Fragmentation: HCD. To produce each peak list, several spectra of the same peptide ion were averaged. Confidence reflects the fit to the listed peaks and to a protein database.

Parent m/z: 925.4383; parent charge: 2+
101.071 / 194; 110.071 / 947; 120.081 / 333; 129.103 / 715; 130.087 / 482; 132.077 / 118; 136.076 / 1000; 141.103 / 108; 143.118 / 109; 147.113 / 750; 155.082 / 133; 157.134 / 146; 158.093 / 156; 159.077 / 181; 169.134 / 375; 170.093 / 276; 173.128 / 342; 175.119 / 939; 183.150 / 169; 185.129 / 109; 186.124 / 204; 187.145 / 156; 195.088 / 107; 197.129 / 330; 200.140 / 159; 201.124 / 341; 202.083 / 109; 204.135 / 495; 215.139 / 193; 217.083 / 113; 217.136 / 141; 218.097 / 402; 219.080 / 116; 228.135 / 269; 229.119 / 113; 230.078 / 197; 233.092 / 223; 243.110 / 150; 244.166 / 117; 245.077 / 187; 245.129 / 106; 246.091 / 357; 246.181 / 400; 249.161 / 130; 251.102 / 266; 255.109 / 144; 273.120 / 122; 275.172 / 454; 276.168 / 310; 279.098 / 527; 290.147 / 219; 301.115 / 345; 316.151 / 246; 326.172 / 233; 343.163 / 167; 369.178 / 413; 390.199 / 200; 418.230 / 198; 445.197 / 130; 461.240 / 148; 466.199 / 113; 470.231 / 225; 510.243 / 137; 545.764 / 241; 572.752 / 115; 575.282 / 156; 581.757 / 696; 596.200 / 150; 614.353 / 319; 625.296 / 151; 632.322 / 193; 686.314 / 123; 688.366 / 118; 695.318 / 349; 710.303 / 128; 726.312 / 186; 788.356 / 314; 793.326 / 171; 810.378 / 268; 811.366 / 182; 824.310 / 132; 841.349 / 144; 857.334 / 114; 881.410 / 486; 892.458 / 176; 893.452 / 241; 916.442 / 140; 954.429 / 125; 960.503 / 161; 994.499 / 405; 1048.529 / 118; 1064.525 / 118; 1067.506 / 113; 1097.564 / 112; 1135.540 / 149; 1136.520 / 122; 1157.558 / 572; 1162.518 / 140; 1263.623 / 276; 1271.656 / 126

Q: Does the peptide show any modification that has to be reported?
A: Yes, as follows: a potassium ion in place of a proton on D11.

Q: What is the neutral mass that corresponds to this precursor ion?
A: Neutral mass: 1848.862 Da; formula: (m/z − 1.00728) × 2.

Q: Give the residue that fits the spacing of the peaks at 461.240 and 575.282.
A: Delta = 114.042; match: asparagine (N) (residue mass 114.043).

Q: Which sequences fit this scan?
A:
1. ASNQGEPVILDINADAGK with a potassium ion in place of a proton (+37.956 Da); the site is not settled - almost certain, 99%

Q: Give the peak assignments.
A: {"imm. Q": 101.071, "y1-H2O": 129.103, "y1-NH3": 130.087, "y1": 147.113, "b2": 159.077, "y2-H2O": 186.124, "y2": 204.135, "a3": 245.129, "b3-H2O": 255.109, "b3": 273.120, "y3": 275.172, "internal NAD": 301.115, "internal EPV": 326.172, "y4": 390.199, "y5": 461.240, "y6": 575.282, "y12^2": 632.322, "y7": 688.366, "y8": 841.349, "y17-NH3^2": 881.410, "precursor-H2O^2": 916.442, "y9": 954.429, "y10": 1067.506, "b11": 1162.518, "y12": 1263.623}

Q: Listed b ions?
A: b2, b3 and b11.

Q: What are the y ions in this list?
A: y1, y2, y3, y4, y5, y6, y7, y8, y9, y10 and y12.

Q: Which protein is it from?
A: Septum site-determining protein MinD (minD, P0AEZ3), residues 220 to 237.

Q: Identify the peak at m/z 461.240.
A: Peak at m/z 461.240, assigned y5: the last 5 residues (ADAGK), charge 1+.